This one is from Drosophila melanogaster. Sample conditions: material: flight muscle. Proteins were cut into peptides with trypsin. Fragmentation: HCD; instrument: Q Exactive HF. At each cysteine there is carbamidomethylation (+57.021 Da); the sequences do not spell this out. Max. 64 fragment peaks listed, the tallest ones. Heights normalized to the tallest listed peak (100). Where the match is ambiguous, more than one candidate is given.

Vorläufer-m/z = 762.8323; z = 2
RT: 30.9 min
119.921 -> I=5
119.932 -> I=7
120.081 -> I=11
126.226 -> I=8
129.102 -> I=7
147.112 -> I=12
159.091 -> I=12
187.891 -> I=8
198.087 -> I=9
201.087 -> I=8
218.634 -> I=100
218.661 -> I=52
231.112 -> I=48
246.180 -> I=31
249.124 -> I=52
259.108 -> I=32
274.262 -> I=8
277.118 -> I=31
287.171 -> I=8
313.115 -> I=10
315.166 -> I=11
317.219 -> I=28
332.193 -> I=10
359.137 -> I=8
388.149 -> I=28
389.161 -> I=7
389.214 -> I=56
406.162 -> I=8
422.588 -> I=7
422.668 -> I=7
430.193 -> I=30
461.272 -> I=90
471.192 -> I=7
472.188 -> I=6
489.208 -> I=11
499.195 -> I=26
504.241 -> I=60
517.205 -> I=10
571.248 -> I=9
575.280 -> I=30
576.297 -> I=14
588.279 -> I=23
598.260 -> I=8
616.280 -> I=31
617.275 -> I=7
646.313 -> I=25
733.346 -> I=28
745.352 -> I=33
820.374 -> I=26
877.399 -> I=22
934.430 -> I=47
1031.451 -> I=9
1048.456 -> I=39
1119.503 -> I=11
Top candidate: EFEANGGSSAAN[Deamidated]GGGAK
Estimated confidence: 99%
Other candidates: n/a
PTMs: deamidation on N12 | Calculated monoisotopic mass: 1523.6488 Da | Precursor mass error: +0.8 ppm | Explained intensity: 48% | Bond coverage: 13 of 16 | Neutral mass: 1523.650 Da | Order not shown by the fragments: E1-F2, G14-A16
Annotated peaks: 120.081: immonium F | 129.102: y(1)-H2O+ | 147.112: y(1)+ | 201.087: int. EA | 249.124: a(2)+ | 259.108: b(2)-H2O+ | 277.118: b(2)+ | 315.166: y(4)-NH3+ | 332.193: y(4)+ | 388.149: b(3)-H2O+ | 389.214: y(5)+ | 406.162: b(3)+ | 430.193: y(11)-H2O++ | 504.241: y(6)+ | 575.280: y(7)+ | 646.313: y(8)+ | 733.346: y(9)+ | 820.374: y(10)+ | 877.399: y(11)+ | 934.430: y(12)+ | 1031.451: y(13)-NH3+ | 1048.456: y(13)+ | 1119.503: y(14)+